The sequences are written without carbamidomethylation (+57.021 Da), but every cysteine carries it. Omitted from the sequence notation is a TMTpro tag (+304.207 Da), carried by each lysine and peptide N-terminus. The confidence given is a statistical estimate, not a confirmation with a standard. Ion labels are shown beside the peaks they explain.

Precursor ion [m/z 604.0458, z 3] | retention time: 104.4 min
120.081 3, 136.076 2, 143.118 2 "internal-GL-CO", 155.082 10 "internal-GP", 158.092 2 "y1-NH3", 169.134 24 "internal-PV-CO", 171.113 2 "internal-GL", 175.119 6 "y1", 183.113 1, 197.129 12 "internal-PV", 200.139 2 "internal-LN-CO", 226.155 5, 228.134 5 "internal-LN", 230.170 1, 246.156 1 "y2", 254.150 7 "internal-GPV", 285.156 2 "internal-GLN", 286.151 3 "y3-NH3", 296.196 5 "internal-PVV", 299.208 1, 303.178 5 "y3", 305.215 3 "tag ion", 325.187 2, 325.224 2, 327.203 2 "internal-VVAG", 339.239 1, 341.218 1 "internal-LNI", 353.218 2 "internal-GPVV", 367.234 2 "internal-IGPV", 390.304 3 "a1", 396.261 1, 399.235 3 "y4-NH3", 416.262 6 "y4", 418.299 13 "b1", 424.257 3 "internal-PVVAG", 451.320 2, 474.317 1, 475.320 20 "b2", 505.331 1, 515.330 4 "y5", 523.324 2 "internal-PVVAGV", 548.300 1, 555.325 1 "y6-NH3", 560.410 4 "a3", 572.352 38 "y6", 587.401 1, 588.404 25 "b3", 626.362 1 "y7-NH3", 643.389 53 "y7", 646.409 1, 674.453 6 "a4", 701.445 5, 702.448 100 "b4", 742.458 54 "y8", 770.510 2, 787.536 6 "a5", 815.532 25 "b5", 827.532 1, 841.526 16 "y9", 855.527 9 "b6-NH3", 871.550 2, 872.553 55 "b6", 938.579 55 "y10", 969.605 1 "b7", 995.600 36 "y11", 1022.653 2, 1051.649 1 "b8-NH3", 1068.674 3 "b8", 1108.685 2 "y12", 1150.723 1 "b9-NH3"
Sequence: IGLNIGPVVAGVIGAR, probability 99%
Modified residues: only the fixed ones
Formula: C76[13C]7H145N21[15N]2O21
Calculated monoisotopic mass: 1809.1161 Da
Precursor error: -0.3 ppm
Bonds covered: 15 of 15
Protein match: Adenylate cyclase type 5 (Adcy5, Q04400)
Position in protein: 1178-1193
Precursor neutral mass: 1809.116 Da

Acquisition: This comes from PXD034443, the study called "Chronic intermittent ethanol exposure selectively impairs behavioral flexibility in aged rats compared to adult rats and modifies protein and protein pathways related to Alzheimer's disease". Taxon: Rattus norvegicus. Experimental condition: material: hippocampus; time: young adult (8 weeks old at start); tmt mix: ethanol gavage and water gavage rats; fraction: 2. Cleaved with trypsin. Data were collected on Q Exactive HF.